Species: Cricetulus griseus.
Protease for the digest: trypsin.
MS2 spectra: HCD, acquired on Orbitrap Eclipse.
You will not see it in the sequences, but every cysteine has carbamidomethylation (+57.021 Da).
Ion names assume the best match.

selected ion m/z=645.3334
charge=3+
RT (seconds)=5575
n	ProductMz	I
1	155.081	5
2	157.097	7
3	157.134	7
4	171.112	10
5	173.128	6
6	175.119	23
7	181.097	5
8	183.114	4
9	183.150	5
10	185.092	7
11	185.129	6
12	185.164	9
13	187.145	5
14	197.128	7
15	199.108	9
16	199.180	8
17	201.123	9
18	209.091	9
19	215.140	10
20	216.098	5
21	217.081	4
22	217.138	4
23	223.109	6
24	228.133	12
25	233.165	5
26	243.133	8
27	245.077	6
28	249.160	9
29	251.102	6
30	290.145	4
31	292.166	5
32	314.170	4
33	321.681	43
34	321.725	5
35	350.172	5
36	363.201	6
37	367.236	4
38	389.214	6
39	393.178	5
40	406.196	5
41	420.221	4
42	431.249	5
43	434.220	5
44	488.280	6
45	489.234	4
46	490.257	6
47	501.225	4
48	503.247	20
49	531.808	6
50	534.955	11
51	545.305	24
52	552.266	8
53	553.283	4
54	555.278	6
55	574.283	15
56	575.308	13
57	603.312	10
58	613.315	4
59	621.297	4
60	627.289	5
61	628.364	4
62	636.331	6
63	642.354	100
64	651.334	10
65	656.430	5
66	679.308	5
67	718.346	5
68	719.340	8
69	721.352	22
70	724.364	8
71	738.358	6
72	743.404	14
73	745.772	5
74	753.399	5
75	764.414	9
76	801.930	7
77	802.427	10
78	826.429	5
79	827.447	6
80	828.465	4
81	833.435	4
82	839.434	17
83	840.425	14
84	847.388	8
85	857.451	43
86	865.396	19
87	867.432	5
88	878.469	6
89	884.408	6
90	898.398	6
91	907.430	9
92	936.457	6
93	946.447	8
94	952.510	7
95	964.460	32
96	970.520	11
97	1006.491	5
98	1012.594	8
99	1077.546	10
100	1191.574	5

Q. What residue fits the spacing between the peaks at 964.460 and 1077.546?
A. With a residue mass of 113.084, leucine or isoleucine (L/I) matches the gap of 113.086.

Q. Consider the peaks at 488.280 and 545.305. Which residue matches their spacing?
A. A difference of 57.025 is observed; it matches glycine (G), residue mass 57.021.

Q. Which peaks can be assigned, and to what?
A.
155.081 PG internal
157.097 GV internal
175.119 y1
185.092 PS internal
199.108 a2
209.091 b2-H2O
216.098 NT internal
217.081 DE-CO internal
228.133 IN internal
245.077 DE internal
290.145 y2
314.170 VVD internal
321.681 y6 2+
363.201 y7-H2O 2+
389.214 y3
393.178 b4-H2O
420.221 y8-H2O 2+
488.280 y4
545.305 y5
552.266 PPIDE internal
603.312 b6-H2O
642.354 y6
651.334 PPIDEV internal
718.346 b7-H2O
743.404 y7
753.399 y14-H2O 2+
801.930 y15-H2O 2+
802.427 y15-NH3 2+
839.434 y8-H2O
840.425 y8-NH3
847.388 b8-H2O
857.451 y8
865.396 b8
946.447 b9-H2O
952.510 y9-H2O
964.460 b9
970.520 y9
1077.546 b10
1191.574 b11

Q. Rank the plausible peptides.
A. EPSPPIDEVINTPGVVDR, 99%

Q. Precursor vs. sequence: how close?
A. m/z calculated: 645.3337. Resulting error: -0.5 ppm.